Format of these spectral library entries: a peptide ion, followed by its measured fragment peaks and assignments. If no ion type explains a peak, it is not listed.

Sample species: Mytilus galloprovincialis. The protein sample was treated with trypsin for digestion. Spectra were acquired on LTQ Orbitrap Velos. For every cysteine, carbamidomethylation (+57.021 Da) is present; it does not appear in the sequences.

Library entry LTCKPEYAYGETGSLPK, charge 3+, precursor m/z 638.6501
129.103	20 [y1-18]
133.044	6 [imm. C(cam)]
136.076	68 [imm. Y]
147.113	11 [y1]
159.077	9 [int. TG]
173.129	5 [int. SL-28]
187.072	10 [int. GE]
187.145	28 [a2]
193.097	4 [int. YG-28]
199.109	18 [int. PE-28]
201.124	9 [int. SL]
207.114	25 [int. YA-28]
215.140	28 [b2]
221.093	10 [int. YG]
226.156	22 [y2-18]
227.104	33 [int. PE]
228.097	7 [int. TGS-18]
235.109	10 [int. YA]
244.167	100 [y2]
246.109	6 [int. TGS]
262.086	13 [int. TC]
270.109	5 [int. GET-18]
288.120	6 [int. GET]
289.134	19 [int. CK]
357.162	7 [b3-18]
357.251	10 [y3]
390.167	20 [int. PEY]
461.205	19 [int. PEYA]
501.305	11 [y5]
602.354	22 [y6]
729.363	5 [b6]
731.399	10 [y7]
770.407	6 [y8-18]
788.418	51 [y8]
892.422	8 [b7]
951.482	20 [y9]
963.460	14 [b8]
1022.519	5 [y10]
1411.669	9 [y13]
Estimated confidence: confident, 99%

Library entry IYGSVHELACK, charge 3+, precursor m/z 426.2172
110.071	27 [imm. H]
129.102	16 [y1-18]
130.086	9 [y1-17]
133.043	8 [imm. C(cam)]
136.076	100 [imm. Y]
147.113	15 [y1]
193.097	9 [int. YG-28]
209.140	4 [int. VH-28]
221.091	16 [int. YG]
237.135	9 [int. VH]
239.114	15 [int. HE-28]
249.098	10 [int. HE-18]
249.160	39 [a2]
267.108	21 [int. HE]
277.154	4 [b2]
289.133	4 [y2-18]
290.114	13 [y2-17]
307.143	24 [y2]
308.124	10 [int. YGS]
378.180	13 [y3]
379.186	33 [y6(2+)]
381.188	8 [int. GSVH]
428.720	10 [y7(2+)]
451.229	4 [int. HELA]
472.235	10 [y8(2+)]
491.264	11 [y4]
491.741	9 [y9-18(2+)]
500.747	78 [y9(2+)]
573.270	7 [y10-18(2+)]
582.279	69 [y10(2+)]
620.307	20 [y5]
757.366	27 [y6]
786.373	5 [b7]
943.463	3 [y8]
1000.485	4 [y9]
Estimated confidence: confident, 99%

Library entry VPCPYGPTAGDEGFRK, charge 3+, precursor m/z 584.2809
129.103	35 [y1-18]
136.076	63 [imm. Y]
147.113	28 [y1]
169.133	40 [a2]
197.129	60 [b2]
318.144	28 [int. PYG]
357.161	30 [b3]
404.701	26 [y7(2+)]
507.304	67 [y4]
567.784	39 [y11(2+)]
636.348	68 [y5]
674.302	72 [b6]
697.842	72 [y13(2+)]
751.382	34 [y6]
808.397	100 [y7]
879.428	57 [y8]
980.481	35 [y9]
1134.553	39 [y11]
Estimated confidence: confident, 99%